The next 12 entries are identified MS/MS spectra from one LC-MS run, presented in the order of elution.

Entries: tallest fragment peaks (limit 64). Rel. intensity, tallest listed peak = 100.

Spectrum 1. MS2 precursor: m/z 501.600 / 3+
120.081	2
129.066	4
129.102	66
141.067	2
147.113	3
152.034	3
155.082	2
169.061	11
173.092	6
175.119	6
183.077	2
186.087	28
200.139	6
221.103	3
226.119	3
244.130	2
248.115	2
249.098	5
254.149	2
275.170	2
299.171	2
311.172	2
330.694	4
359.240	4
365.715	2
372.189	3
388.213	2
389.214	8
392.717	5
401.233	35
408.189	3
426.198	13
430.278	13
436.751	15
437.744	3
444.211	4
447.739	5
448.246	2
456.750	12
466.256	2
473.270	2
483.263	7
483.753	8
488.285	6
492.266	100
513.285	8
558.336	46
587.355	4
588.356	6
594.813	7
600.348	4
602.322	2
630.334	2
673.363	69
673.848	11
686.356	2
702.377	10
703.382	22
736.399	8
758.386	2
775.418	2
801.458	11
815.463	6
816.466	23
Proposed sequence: GVSAYGAQGPAAAARR (strong)
Monoisotopic mass: 1501.7750 Da
Backbone bonds with an ion: 5 of 15
Measured neutral mass: 1501.778 Da
Fragment assignments: 129.10 -> a2, 673.85 -> y14++, 513.29 -> y11++, 594.81 -> y12++, 175.12 -> y1, 226.12 -> b3-H2O, 630.33 -> y13++, 244.13 -> b3

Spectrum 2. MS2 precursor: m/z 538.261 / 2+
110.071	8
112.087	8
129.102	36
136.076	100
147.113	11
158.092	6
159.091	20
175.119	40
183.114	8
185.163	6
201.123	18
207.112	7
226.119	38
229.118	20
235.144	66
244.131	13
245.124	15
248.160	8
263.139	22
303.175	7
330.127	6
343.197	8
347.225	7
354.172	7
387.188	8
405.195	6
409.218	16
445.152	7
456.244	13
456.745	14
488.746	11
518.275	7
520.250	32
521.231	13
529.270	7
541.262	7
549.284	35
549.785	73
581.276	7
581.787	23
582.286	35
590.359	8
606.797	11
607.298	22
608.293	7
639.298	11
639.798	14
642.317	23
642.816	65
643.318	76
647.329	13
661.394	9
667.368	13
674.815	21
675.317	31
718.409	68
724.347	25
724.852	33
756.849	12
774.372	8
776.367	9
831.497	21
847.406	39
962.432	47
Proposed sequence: IDAEEIEEK (strong)
Monoisotopic mass: 1074.5081 Da
Backbone bonds with an ion: 7 of 8
Measured neutral mass: 1074.507 Da
Fragment assignments: 962.43 -> y8, 847.41 -> y7, 129.10 -> y1-H2O, 229.12 -> b2, 201.12 -> a2, 647.33 -> y5, 147.11 -> y1, 776.37 -> y6, 387.19 -> y3-H2O, 518.28 -> y4, 405.20 -> y3

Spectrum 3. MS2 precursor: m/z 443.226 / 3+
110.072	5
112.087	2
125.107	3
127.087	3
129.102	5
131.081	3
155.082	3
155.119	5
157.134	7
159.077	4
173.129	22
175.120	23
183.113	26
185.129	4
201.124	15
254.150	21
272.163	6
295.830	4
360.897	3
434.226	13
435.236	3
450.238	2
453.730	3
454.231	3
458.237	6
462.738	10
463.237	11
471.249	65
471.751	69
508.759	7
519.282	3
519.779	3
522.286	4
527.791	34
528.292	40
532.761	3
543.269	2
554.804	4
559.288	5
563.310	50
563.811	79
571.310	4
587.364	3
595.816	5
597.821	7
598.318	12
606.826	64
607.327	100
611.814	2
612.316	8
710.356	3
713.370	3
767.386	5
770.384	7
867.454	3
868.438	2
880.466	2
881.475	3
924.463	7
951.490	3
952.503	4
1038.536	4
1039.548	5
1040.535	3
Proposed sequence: (pyro)-QVTTCQLHMRK (strong)
Monoisotopic mass: 1326.6537 Da
Backbone bonds with an ion: 4 of 10
Measured neutral mass: 1326.656 Da
Fragment assignments: 183.11 -> a2, 508.76 -> y8++, 458.24 -> y7++, 110.07 -> H immonium, 559.29 -> y9++, 129.10 -> y1-H2O, 571.31 -> y4, 112.09 -> R-NH3 immonium

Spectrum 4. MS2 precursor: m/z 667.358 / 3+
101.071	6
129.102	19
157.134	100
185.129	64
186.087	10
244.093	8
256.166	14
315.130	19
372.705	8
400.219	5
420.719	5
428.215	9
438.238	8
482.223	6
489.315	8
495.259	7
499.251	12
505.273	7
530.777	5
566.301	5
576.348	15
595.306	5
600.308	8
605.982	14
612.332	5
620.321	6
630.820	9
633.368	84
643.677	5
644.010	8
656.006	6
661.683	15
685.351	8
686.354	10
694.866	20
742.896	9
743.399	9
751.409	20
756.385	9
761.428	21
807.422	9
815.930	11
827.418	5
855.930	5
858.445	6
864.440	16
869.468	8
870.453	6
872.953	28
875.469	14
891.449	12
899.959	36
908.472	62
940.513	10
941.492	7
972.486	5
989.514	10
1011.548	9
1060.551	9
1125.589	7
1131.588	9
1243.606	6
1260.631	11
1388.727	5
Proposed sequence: ALANEIKEAANNQGSSVRK (very strong)
Monoisotopic mass: 1999.0447 Da
Backbone bonds with an ion: 15 of 18
Measured neutral mass: 1999.052 Da
Fragment assignments: 157.13 -> a2, 633.37 -> y6, 185.13 -> b2, 908.47 -> y17++, 899.96 -> y17-NH3++, 872.95 -> y16++, 761.43 -> y7, 751.41 -> y14++, 694.87 -> y13++, 315.13 -> internal ANE, 129.10 -> y1-H2O, 864.44 -> y16-NH3++, 661.68 -> p-NH3+++, 576.35 -> y5, 875.47 -> y8, 605.98 -> y17+++, 256.17 -> b3, 499.25 -> b5, 815.93 -> y15++, 1260.63 -> y12, 686.35 -> y13-NH3++, 989.51 -> y9, 940.51 -> b9, 186.09 -> internal AN, 1131.59 -> y11, 428.22 -> internal LANE, 743.40 -> y14-NH3++ 13C, 807.42 -> y15-NH3++, 630.82 -> y12++, 742.90 -> y14-NH3++, 1060.55 -> y10, 1011.55 -> b10, 372.71 -> y7-NH3++, 489.32 -> y4, 438.24 -> y8++, 869.47 -> b8, 644.01 -> y18+++ 13C, 244.09 -> internal NE, 495.26 -> y9++, 1125.59 -> b11, 620.32 -> b12++, 1243.61 -> y12-NH3, 101.07 -> Q immonium, 482.22 -> b5-NH3, 858.45 -> y8-NH3, 643.68 -> y18+++, 400.22 -> internal KEAA, 595.31 -> b6-NH3, 612.33 -> b6, 1388.73 -> y13, 972.49 -> y9-NH3, 566.30 -> y11++, 530.78 -> y10++

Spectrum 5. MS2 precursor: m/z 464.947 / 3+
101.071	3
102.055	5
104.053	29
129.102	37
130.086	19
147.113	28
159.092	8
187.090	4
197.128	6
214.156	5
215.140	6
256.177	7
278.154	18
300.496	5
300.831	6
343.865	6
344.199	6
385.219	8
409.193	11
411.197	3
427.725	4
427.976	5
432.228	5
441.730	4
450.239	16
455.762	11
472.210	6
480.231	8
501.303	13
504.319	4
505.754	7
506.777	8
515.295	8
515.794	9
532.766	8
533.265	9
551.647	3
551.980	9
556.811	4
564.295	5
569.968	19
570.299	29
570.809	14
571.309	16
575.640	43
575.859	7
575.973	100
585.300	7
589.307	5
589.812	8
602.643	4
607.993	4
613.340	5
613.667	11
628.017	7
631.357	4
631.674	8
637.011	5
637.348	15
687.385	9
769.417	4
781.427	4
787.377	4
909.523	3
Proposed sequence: LEKIKYNPFLK (strong)
Monoisotopic mass: 1391.8177 Da
Backbone bonds with an ion: 5 of 10
Measured neutral mass: 1391.819 Da
Fragment assignments: 129.10 -> y1-H2O, 147.11 -> y1, 130.09 -> y1-NH3, 575.86 -> y9++, 215.14 -> a2, 102.06 -> E immonium, 504.32 -> y4, 781.43 -> y6, 909.52 -> y7

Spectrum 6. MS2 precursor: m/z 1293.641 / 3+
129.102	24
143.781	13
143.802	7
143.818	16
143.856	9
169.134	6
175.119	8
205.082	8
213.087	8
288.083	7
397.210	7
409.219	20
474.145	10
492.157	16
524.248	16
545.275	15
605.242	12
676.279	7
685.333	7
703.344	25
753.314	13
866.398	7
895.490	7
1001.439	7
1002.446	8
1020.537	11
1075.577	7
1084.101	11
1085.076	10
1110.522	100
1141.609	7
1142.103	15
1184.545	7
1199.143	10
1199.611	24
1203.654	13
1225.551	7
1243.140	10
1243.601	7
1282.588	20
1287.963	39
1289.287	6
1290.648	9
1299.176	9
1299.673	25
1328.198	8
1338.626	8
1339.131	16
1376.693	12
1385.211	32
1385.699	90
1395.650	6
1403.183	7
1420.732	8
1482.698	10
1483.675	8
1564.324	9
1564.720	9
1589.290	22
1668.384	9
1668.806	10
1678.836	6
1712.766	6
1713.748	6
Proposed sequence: MGVKEGTPFKKPIVEFSYKDDSLGDPFINDDYAR (very strong)
Monoisotopic mass: 3877.8873 Da
Backbone bonds with an ion: 17 of 33
Measured neutral mass: 3877.901 Da
Fragment assignments: 1110.52 -> y9, 1287.96 -> p-NH3+++, 1385.21 -> b25++, 703.34 -> b7, 1299.67 -> b23++ 13C, 1282.59 -> y11, 409.22 -> y3, 1339.13 -> y23++ 13C, 524.25 -> y4, 545.28 -> b5, 1142.10 -> b20++ 13C, 753.31 -> y6, 1203.65 -> b11, 1376.69 -> b25-NH3++, 1084.10 -> b19++, 1482.70 -> y13, 1290.65 -> b23-NH3++, 1299.18 -> b23++, 175.12 -> y1, 1002.45 -> y17++, 1338.63 -> y23++, 213.09 -> internal DP, 1075.58 -> b10, 1225.55 -> y10, 866.40 -> y7, 685.33 -> b7-H2O, 1141.61 -> b20++, 1712.77 -> y15, 1395.65 -> y12

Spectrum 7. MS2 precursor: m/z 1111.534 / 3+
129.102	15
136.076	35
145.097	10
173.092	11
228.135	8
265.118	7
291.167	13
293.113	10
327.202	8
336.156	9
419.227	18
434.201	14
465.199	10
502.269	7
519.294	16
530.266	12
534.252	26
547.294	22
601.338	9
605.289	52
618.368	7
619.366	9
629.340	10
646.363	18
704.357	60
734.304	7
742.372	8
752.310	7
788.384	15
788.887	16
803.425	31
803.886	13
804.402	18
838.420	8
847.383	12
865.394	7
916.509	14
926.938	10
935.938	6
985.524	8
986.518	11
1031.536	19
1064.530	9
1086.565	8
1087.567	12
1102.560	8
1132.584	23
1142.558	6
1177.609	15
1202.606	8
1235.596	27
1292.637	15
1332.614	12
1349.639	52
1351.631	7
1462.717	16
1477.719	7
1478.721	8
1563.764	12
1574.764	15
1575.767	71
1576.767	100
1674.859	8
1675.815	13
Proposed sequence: TAYEGETIKALDGQEYTLNCTDLVVADQSGK (very strong)
Monoisotopic mass: 3331.5766 Da
Backbone bonds with an ion: 22 of 30
Measured neutral mass: 3331.580 Da
Fragment assignments: 704.36 -> y7, 605.29 -> y6, 136.08 -> Y immonium, 803.43 -> y8, 1235.60 -> y12, 534.25 -> y5, 1132.58 -> y11, 1031.54 -> y10, 419.23 -> y4, 1462.72 -> y14, 1177.61 -> b11, 129.10 -> y1-H2O, 1292.64 -> b12, 916.51 -> y9, 803.89 -> b15++, 291.17 -> y3, 847.38 -> b8-H2O, 1563.76 -> y15, 173.09 -> b2, 926.94 -> b17-H2O++, 145.10 -> a2, 293.11 -> internal YE, 465.20 -> b4, 1064.53 -> b10, 336.16 -> b3, 228.14 -> internal LN, 1478.72 -> b14 13C, 1477.72 -> b14, 865.39 -> b8, 265.12 -> internal YT, 734.30 -> b7-H2O, 752.31 -> b7, 935.94 -> b17++
Likely also present: YGVNIVPEFDTPGHALSFTR (2+, m/z 1110.56): 434.20 -> b4, 985.52 -> y9, 1086.57 -> y10, 1574.76 -> y14

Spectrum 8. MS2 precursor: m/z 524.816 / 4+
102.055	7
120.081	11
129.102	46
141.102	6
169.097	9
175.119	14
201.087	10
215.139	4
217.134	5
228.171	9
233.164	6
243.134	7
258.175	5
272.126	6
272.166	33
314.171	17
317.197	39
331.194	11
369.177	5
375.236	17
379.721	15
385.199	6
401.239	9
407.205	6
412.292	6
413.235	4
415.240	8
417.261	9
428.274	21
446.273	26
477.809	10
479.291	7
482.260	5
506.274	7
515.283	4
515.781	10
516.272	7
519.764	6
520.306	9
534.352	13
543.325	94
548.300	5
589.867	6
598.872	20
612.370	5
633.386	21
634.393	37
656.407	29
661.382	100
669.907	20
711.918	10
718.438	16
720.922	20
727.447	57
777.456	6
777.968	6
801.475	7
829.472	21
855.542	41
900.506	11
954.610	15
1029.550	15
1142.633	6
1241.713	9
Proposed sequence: LFRPFPAAELVKALPATVR (very strong)
Monoisotopic mass: 2095.2306 Da
Backbone bonds with an ion: 14 of 18
Measured neutral mass: 2095.235 Da
Fragment assignments: 661.38 -> b5, 543.33 -> y5, 727.45 -> y7, 855.54 -> y8, 634.39 -> y12++, 272.17 -> y5++, 656.41 -> y6, 446.27 -> y4, 633.39 -> a5, 829.47 -> b7, 428.27 -> y8++, 720.92 -> b13++, 598.87 -> y11++, 669.91 -> y13++, 375.24 -> y3, 314.17 -> internal AEL, 718.44 -> y14++, 1029.55 -> b9, 379.72 -> b6++, 954.61 -> y9, 175.12 -> y1, 534.35 -> y10++, 120.08 -> F immonium, 331.19 -> b5++, 900.51 -> b8, 201.09 -> internal AE, 711.92 -> b13-H2O++, 477.81 -> y9++, 417.26 -> b3, 169.10 -> internal PA, 1241.71 -> b11, 228.17 -> internal VK, 415.24 -> b7++, 102.06 -> E immonium, 479.29 -> y14+++, 801.48 -> a7, 243.13 -> internal EL, 506.27 -> b9-H2O++, 272.13 -> internal AAE, 589.87 -> y11-H2O++, 141.10 -> internal PA-CO, 777.46 -> b14++, 233.16 -> a2, 1142.63 -> b10, 412.29 -> internal LVKA, 369.18 -> internal PAAE, 482.26 -> internal PAAEL, 548.30 -> internal FRPF, 515.28 -> b9++, 215.14 -> internal EL-CO

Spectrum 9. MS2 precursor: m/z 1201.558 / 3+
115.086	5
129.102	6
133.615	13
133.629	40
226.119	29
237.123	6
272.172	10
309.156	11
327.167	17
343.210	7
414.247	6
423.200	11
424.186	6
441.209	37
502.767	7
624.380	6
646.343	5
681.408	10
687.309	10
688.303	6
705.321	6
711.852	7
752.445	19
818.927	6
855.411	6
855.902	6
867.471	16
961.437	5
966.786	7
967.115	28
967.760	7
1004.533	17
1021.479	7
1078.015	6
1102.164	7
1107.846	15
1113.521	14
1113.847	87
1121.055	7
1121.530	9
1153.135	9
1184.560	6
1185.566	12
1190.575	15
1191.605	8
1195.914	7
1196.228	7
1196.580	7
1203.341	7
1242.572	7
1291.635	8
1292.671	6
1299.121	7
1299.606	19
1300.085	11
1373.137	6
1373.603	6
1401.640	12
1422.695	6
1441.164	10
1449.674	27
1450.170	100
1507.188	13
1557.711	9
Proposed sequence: YTPQTNPGFNNQSLCLDTADMTWHDAGPIAAPR (strong)
Monoisotopic mass: 3601.6355 Da
Backbone bonds with an ion: 12 of 32
Measured neutral mass: 3601.652 Da
Fragment assignments: 441.21 -> internal PQTN, 226.12 -> internal AGP, 1449.67 -> y27++, 752.45 -> y8, 1004.53 -> y10, 327.17 -> internal TPQ, 867.47 -> y9, 1113.52 -> y31+++, 309.16 -> internal TPQ-H2O, 272.17 -> y2, 687.31 -> b6-H2O, 681.41 -> y7, 1441.16 -> y27-NH3++, 711.85 -> y13++, 343.21 -> y3, 502.77 -> y10++, 624.38 -> y6, 705.32 -> b6, 855.41 -> y16++, 1422.70 -> y13, 688.30 -> b6-NH3, 237.12 -> a2, 414.25 -> y4

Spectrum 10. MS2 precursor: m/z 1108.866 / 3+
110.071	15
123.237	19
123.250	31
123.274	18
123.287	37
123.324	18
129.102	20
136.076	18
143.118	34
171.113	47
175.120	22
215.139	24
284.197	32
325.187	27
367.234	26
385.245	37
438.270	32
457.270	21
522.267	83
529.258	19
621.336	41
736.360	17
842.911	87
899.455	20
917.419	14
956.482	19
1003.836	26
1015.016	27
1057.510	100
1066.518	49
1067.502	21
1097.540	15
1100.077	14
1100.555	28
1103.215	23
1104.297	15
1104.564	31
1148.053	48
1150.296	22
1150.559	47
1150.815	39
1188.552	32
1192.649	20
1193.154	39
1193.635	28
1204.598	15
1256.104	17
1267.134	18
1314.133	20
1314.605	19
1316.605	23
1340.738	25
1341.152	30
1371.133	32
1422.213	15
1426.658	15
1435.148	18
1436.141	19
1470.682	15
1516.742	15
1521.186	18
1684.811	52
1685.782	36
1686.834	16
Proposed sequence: AVITAQDDCIYGYNLPASLQMPSHDVPYSR (very strong)
Monoisotopic mass: 3323.5591 Da
Backbone bonds with an ion: 20 of 29
Measured neutral mass: 3323.576 Da
Fragment assignments: 1057.51 -> y9, 842.91 -> y15++, 522.27 -> y4, 1684.81 -> y15, 1066.52 -> y19++, 1148.05 -> y20++, 171.11 -> b2, 621.34 -> y5, 385.25 -> b4, 143.12 -> a2, 1188.55 -> y10, 284.20 -> b3, 438.27 -> b5-H2O, 1371.13 -> y24++, 325.19 -> internal NLP, 367.23 -> b4-H2O, 215.14 -> internal IT, 1316.61 -> y11, 175.12 -> y1, 899.46 -> y16++, 956.48 -> y17++, 529.26 -> y9++, 1521.19 -> y27++, 136.08 -> Y immonium, 1435.15 -> y25++, 736.36 -> y6, 1256.10 -> y22++, 1426.66 -> y25-NH3++, 110.07 -> H immonium, 1470.68 -> y26++, 1516.74 -> y13, 1204.60 -> y21++, 917.42 -> b9

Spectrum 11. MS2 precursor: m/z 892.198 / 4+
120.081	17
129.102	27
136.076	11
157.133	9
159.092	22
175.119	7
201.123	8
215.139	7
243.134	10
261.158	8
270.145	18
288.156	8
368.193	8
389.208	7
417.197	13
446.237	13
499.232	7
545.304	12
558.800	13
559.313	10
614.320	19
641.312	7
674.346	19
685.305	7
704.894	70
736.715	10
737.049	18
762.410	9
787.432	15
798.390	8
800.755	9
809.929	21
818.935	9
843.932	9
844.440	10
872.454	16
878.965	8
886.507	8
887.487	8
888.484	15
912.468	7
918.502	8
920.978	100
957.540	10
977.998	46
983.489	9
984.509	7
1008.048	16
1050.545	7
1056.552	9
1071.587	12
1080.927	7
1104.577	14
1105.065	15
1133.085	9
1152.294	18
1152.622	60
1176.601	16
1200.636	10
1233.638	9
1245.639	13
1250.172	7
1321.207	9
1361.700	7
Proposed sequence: SSLEPWSQWLSGPGVNPGYDPLAFAIQEAHRR (strong)
Monoisotopic mass: 3564.7538 Da
Backbone bonds with an ion: 12 of 31
Measured neutral mass: 3564.763 Da
Fragment assignments: 920.98 -> y16++, 704.89 -> y12++, 978.00 -> y17++, 159.09 -> W immonium, 614.32 -> y16+++, 737.05 -> y20+++ 13C, 270.15 -> b3-H2O, 120.08 -> F immonium, 1176.60 -> y22++, 872.45 -> y15++, 1104.58 -> y20++, 417.20 -> b4, 136.08 -> Y immonium, 844.44 -> y14++ 13C, 243.13 -> internal LE, 736.72 -> y20+++, 762.41 -> y13++, 1133.09 -> y21++, 843.93 -> y14++, 288.16 -> b3, 201.12 -> internal SL, 798.39 -> internal PWSQWL, 368.19 -> internal PGVN, 499.23 -> internal PWSQ, 175.12 -> y1, 685.31 -> internal PWSQW, 215.14 -> internal LE-CO, 912.47 -> y16-NH3++

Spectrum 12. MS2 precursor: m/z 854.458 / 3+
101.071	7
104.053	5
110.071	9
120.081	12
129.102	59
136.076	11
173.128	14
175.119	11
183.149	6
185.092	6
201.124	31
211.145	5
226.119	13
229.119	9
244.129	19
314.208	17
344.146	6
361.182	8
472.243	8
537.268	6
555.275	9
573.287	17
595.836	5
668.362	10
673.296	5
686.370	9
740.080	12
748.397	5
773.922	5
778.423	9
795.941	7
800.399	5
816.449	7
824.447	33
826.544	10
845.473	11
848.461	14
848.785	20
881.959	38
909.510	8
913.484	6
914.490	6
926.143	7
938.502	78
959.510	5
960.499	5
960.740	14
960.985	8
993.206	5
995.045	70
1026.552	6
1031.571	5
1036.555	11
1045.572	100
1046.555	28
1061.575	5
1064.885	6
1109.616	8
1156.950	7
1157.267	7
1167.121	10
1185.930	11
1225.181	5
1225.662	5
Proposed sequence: DLDKTILDTNLEAAYEIARQLR (strong)
Monoisotopic mass: 2560.3497 Da
Backbone bonds with an ion: 10 of 21
Measured neutral mass: 2560.352 Da
Fragment assignments: 1045.57 -> y18++, 938.50 -> y16++, 995.05 -> y17++, 881.96 -> y15++, 824.45 -> y14++, 201.12 -> a2, 848.79 -> p-NH3+++, 244.13 -> internal DK, 573.29 -> b5, 848.46 -> p-H2O+++, 740.08 -> y19+++, 1036.56 -> y18-H2O++, 136.08 -> Y immonium, 175.12 -> y1, 1167.12 -> y20++, 668.36 -> b6-H2O, 686.37 -> b6, 778.42 -> y20+++, 555.28 -> b5-H2O, 229.12 -> b2, 1109.62 -> y19++, 472.24 -> b4, 101.07 -> Q immonium, 914.49 -> b8, 344.15 -> b3, 1031.57 -> y8-NH3, 773.92 -> y13++, 595.84 -> y10++

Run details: Organism: Akkermansia muciniphila ATCC BAA-835. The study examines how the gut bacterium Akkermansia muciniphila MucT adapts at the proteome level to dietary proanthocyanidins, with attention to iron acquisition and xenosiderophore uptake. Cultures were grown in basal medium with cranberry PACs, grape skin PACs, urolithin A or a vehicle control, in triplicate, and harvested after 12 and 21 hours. Proteins were proteolysed with trypsin. Spectra from Orbitrap Exploris 480, fragmentation method HCD.